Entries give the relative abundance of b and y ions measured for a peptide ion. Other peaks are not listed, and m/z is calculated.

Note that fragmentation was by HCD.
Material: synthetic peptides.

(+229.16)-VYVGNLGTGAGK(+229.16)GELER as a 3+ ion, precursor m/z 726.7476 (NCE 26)
(175.119,500) y(1);
(329.239,500) b(1);
(925.502,1000) y(16)(2+);
(1002.562,500) b(16)(2+)

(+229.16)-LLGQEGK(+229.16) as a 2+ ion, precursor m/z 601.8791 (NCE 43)
(343.254,1000) b(1);
(376.276,290) y(1);
(433.297,520) y(2);
(456.338,320) b(2);
(513.360,190) b(3);
(562.340,230) y(3);
(641.418,180) b(4);
(690.398,90) y(4);
(747.420,340) y(5);
(770.461,110) b(5);
(827.482,30) b(6);
(860.504,280) y(6)

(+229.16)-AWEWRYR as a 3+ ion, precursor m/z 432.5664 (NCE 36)
(175.119,370) y(1);
(247.645,30) y(3)(2+);
(301.207,400) b(1);
(338.182,270) y(2);
(340.685,1000) y(4)(2+);
(405.206,20) y(5)(2+);
(479.758,80) b(5)(2+);
(487.287,410) b(2);
(494.283,20) y(3);
(498.246,100) y(6)(2+);
(616.329,450) b(3);
(680.363,40) y(4);
(802.409,30) b(4);
(809.405,20) y(5);
(995.485,20) y(6)

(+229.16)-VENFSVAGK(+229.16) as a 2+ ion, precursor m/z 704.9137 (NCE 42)
(329.239,1000) b(1);
(376.276,460) y(1);
(433.297,880) y(2);
(458.281,960) b(2);
(504.334,960) y(3);
(572.324,780) b(3);
(603.403,300) y(4);
(690.435,380) y(5);
(719.393,420) b(4);
(806.425,590) b(5);
(837.503,150) y(6);
(905.493,230) b(6);
(951.546,120) y(7);
(976.530,150) b(7);
(1033.552,40) b(8);
(1080.589,120) y(8)

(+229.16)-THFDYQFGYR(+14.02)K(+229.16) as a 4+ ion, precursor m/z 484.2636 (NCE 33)
(234.642,260) b(2)(2+);
(273.700,10) y(2)(2+);
(305.187,20) y(5)(3+);
(308.176,80) b(3)(2+);
(331.218,180) b(1);
(365.690,940) b(4)(2+);
(376.276,150) y(1);
(383.742,140) y(4)(2+);
(402.227,20) y(7)(3+);
(447.221,80) b(5)(2+);
(457.276,480) y(5)(2+);
(468.277,1000) b(2);
(489.592,20) y(9)(3+);
(511.251,90) b(6)(2+);
(520.260,10) b(10)(3+);
(521.306,490) y(6)(2+);
(535.279,30) y(10)(3+);
(602.837,870) y(7)(2+);
(613.296,10) b(8)(2+);
(615.345,20) b(3);
(660.351,970) y(8)(2+);
(730.372,130) b(4);
(733.885,270) y(9)(2+);
(893.435,20) b(5)

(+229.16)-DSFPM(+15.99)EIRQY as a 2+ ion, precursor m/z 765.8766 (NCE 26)
(310.140,50) y(2);
(345.197,330) b(1);
(432.229,120) b(2);
(466.241,50) y(3);
(476.731,40) y(7)(2+);
(579.325,1000) y(4);
(611.310,280) b(8)(2+);
(675.340,210) b(9)(2+);
(708.367,60) y(5);
(823.386,50) b(5);
(855.403,10) y(6);
(952.428,470) b(6);
(1065.512,90) b(7);
(1099.524,50) y(8);
(1186.556,190) y(9)

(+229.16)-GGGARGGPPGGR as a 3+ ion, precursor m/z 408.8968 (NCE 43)
(175.119,1000) y(1);
(193.611,110) y(4)(2+);
(232.140,140) y(2);
(287.192,70) b(1);
(289.162,200) y(3);
(314.690,120) b(5)(2+);
(343.201,90) b(6)(2+);
(344.213,170) b(2);
(371.712,950) b(7)(2+);
(386.215,880) y(4);
(401.235,520) b(3);
(420.238,110) b(8)(2+);
(472.272,280) b(4);
(483.267,390) y(5);
(540.289,200) y(6);
(597.310,550) y(7)

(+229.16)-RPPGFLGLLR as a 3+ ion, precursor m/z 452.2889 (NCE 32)
(175.119,640) y(1);
(193.639,50) b(1)(2+);
(286.200,40) y(5)(2+);
(288.203,50) y(2);
(290.692,10) b(3)(2+);
(319.203,60) b(4)(2+);
(386.271,50) b(1);
(392.737,70) b(5)(2+);
(401.287,60) y(3);
(436.771,50) y(8)(2+);
(449.279,60) b(6)(2+);
(458.309,780) y(4);
(477.790,540) b(7)(2+);
(485.298,170) y(9)(2+);
(534.332,1000) b(8)(2+);
(571.393,400) y(5);
(590.874,450) b(9)(2+);
(718.461,150) y(6);
(775.482,130) y(7);
(784.467,10) b(5);
(872.535,60) y(8);
(954.572,110) b(7);
(969.588,140) y(9);
(1067.656,90) b(8)

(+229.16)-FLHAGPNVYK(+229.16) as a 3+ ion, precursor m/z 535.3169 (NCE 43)
(314.194,470) b(3)(2+);
(349.713,100) b(4)(2+);
(376.276,400) y(1);
(377.239,500) b(1);
(378.224,200) b(5)(2+);
(426.750,20) b(6)(2+);
(483.772,80) b(7)(2+);
(490.323,1000) b(2);
(533.306,20) b(8)(2+);
(539.339,550) y(2);
(627.382,270) b(3);
(638.407,140) y(3);
(698.419,100) b(4);
(752.450,100) y(4);
(755.440,90) b(5);
(849.503,30) y(5);
(906.525,30) y(6)

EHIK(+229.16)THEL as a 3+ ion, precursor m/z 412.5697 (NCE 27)
(132.102,220) y(1);
(267.109,500) b(2);
(380.193,110) b(3);
(398.203,90) y(3);
(419.753,460) b(5)(2+);
(428.758,550) y(5)(2+);
(485.300,1000) y(6)(2+);
(488.282,470) b(6)(2+);
(499.251,220) y(4);
(552.804,360) b(7)(2+)

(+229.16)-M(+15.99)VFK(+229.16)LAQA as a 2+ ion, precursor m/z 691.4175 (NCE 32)
(218.114,120) y(2);
(289.151,40) y(3);
(377.206,420) b(1);
(402.235,20) y(4);
(476.274,170) b(2);
(490.804,330) b(4)(2+);
(547.346,640) b(5)(2+);
(582.864,1000) b(6)(2+);
(623.342,50) b(3);
(646.894,1000) b(7)(2+);
(759.493,130) y(5);
(906.561,170) y(6);
(980.600,10) b(4);
(1005.629,190) y(7);
(1093.684,20) b(5);
(1164.722,60) b(6)

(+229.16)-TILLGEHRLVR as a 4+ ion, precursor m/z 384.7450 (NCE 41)
(175.119,380) y(1);
(272.190,20) y(4)(2+);
(274.187,70) y(2);
(331.218,1000) b(1);
(340.719,280) y(5)(2+);
(387.271,170) y(3);
(433.751,270) y(7)(2+);
(444.302,780) b(2);
(490.293,180) y(8)(2+);
(546.835,20) y(9)(2+);
(557.386,190) b(3)

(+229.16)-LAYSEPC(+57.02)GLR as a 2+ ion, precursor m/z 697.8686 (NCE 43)
(175.119,1000) y(1);
(288.203,80) y(2);
(343.254,810) b(1);
(345.224,230) y(3);
(414.291,670) b(2);
(505.255,40) y(4);
(577.355,400) b(3);
(602.308,950) y(5);
(664.387,300) b(4);
(731.350,30) y(6);
(793.429,390) b(5);
(818.383,100) y(7);
(890.482,20) b(6);
(981.446,100) y(8);
(1050.513,30) b(7);
(1052.483,160) y(9);
(1107.534,30) b(8)